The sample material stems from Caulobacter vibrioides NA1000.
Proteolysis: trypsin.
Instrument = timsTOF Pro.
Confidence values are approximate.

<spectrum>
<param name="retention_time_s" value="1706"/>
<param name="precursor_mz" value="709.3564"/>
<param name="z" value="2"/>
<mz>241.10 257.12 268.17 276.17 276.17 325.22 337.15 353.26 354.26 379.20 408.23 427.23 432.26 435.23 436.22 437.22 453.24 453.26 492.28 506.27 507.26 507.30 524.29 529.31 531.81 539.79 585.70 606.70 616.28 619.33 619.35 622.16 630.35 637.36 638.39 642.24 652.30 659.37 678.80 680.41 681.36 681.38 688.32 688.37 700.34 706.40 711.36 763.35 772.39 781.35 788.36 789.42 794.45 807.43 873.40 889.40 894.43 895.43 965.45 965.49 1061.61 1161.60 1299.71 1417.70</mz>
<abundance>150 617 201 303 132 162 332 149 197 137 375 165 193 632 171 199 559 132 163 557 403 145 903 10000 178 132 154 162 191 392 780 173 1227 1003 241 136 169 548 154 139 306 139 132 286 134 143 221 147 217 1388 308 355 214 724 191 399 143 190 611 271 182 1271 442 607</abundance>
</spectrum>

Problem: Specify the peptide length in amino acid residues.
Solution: Length: 13 residues.

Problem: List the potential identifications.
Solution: QQPVALC(triox)TPGVTR
Reliability: high

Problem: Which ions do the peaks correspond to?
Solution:
  257.12 b2
  268.17 internal PVA
  276.17 y2
  337.15 b3-NH3
  432.26 y4
  435.23 b4-H2O
  436.22 b4-NH3
  453.24 b4
  506.27 b5-H2O
  507.26 b5-NH3
  524.29 b5
  529.31 y5
  619.35 b6-H2O
  630.35 y6
  637.36 b6
  763.35 y7-H2O
  781.35 y7
  788.36 b7
  889.40 b8
  894.43 y8
  965.49 y9
  1161.60 y11
  1417.70 precursor